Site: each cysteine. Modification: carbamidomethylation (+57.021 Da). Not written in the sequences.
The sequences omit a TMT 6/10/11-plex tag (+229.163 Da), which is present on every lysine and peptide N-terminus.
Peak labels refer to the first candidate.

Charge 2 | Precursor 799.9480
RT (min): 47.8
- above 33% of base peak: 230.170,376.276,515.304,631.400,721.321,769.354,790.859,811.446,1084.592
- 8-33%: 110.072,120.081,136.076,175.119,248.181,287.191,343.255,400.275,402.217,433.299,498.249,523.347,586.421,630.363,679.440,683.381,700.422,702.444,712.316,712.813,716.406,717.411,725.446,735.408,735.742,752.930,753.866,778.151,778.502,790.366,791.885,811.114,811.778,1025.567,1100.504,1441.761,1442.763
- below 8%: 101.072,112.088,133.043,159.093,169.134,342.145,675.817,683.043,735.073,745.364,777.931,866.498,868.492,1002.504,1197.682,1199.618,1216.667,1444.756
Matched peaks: 112.09 (imm R-NH3), 159.09 (imm W), 175.12 (y1+), 230.17 (whole tag), 287.19 (b1+), 400.28 (b2+), 515.30 (b3+), 725.45 (b5+), 1025.57 (b7+), 1084.59 (y9+), 1199.62 (y10+)
Ranked matches:
* GIDPIWNLATNR, secure, 99%
Modifications: only the fixed ones; Formula: C69[13C]4H116N19[15N]O20; Error: +2.2 ppm; Matched intensity: 27%; Backbone bonds with an ion: 6 of 11; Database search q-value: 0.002; Observed mass: 1597.881 Da; Termini: one end was not made by the enzyme

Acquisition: organism=Rattus norvegicus. The sample: material: adenohypophysis; multiplexed conditions: negative control and GnRH (gonadorelin) treated. The proteins underwent trypsin digestion. Fragmentation: HCD; instrument: Q Exactive HF.